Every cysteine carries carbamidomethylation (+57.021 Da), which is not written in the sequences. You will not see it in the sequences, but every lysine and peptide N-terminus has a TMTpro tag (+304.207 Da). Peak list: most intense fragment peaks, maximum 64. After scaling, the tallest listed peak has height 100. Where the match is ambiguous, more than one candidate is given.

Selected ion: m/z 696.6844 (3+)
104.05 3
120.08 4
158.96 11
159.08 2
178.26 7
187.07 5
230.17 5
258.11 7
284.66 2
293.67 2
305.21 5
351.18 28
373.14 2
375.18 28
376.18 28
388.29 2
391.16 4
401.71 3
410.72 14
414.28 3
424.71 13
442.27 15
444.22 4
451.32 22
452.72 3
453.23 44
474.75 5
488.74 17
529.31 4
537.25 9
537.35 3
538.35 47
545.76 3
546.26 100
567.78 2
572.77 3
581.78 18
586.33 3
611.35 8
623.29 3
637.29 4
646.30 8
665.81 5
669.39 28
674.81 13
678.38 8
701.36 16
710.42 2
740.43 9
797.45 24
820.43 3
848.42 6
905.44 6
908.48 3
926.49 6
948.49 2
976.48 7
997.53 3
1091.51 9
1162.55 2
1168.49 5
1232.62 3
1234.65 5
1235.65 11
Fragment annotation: 451.32 [y1]; 538.35 [y2]; 669.39 [y3]; 740.43 [y4]; 797.45 [y5]; 926.49 [y6]; 997.53 [y7]; 442.27 [b1]; 529.31 [b2]; 586.33 [b3]; 293.67 [b3^2]; 701.36 [b4]; 351.18 [b4^2]; 848.42 [b5]; 424.71 [b5^2]; 905.44 [b6]; 453.23 [b6^2]; 976.48 [b7]; 488.74 [b7^2]; 1091.51 [b8]; 546.26 [b8^2]; 1162.55 [b9]; 581.78 [b9^2]; 646.30 [b10^2]; 674.81 [b11^2]; 908.48 [y6-H2O]; 284.66 [b3-H2O^2]; 444.22 [b6-H2O^2]; 537.25 [b8-H2O^2]; 572.77 [b9-H2O^2]; 637.29 [b10-H2O^2]; 665.81 [b11-H2O^2]; 414.28 [a1]; 820.43 [a5]; 948.49 [a7]; 159.08 [internal AD-CO]; 187.07 [internal AD]; 258.11 [internal ADA]; 373.14 [internal DAQ(+0.98)G]; 391.16 [internal DFGA]; 104.05 [imm(M)]; 120.08 [imm(F)]; 305.21 [whole tag]
Match: HSGDFGADAQ(+0.98)GAMSK, 0.99
Modified residues: deamidation on Q10 | Calculated mass: 2087.0239 Da | Error: +3.6 ppm | From protein: Myoglobin (Mb, P04247) | Position in protein: 120-134 | Protein's organism: Mus musculus | Observed mass: 2087.031 Da

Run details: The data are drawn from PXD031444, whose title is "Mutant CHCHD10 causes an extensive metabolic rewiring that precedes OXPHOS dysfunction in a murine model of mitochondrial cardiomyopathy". Sample from Mus musculus. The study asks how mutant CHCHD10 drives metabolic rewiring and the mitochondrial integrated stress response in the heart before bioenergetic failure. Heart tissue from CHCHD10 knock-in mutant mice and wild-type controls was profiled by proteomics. Sample details: material: heart. Proteins were digested with trypsin. Instrument: Orbitrap Fusion Lumos; fragmentation: HCD.